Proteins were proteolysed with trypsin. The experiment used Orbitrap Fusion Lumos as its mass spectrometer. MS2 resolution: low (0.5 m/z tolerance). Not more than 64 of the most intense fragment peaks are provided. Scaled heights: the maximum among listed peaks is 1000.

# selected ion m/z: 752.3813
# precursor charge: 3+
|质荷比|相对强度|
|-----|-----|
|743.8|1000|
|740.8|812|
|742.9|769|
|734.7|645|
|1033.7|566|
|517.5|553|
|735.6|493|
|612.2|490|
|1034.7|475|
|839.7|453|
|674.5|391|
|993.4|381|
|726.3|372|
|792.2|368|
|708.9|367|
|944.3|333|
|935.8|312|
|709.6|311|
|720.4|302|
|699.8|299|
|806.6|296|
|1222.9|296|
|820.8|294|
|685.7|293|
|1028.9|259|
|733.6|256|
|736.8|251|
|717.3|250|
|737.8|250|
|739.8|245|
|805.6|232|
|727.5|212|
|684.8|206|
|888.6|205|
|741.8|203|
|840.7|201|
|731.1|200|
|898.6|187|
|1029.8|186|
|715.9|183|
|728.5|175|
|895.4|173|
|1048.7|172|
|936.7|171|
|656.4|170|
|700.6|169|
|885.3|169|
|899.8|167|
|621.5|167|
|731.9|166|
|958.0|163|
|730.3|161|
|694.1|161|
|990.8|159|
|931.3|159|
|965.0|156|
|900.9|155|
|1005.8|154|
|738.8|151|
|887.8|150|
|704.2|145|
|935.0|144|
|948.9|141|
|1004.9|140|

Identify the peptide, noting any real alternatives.
KAPGQLMLPQGTPMADYSPPR - 0.99

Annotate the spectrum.
y6+ at 734.7 | y7+ at 805.6 | y9+ at 1033.7 | y9++ at 517.5 | y13++ at 708.9 | y16++ at 887.8 | y19++ at 1028.9 | b8+ at 839.7 | b12+ at 1222.9 | b12++ at 612.2 | b14++ at 726.3 | b18++ at 944.3 | b14-H2O++ at 717.3 | b8+ 13C at 840.7 | y9+ 13C at 1034.7

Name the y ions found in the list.
y6, y7, y9, y13, y16 and y19.

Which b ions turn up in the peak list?
b8, b12, b14 and b18.

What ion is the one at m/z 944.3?
The peak at m/z 944.3 is the ion b18++, which here means the first 18 residues (KAPGQLMLPQGTPMADYS), charge 2+.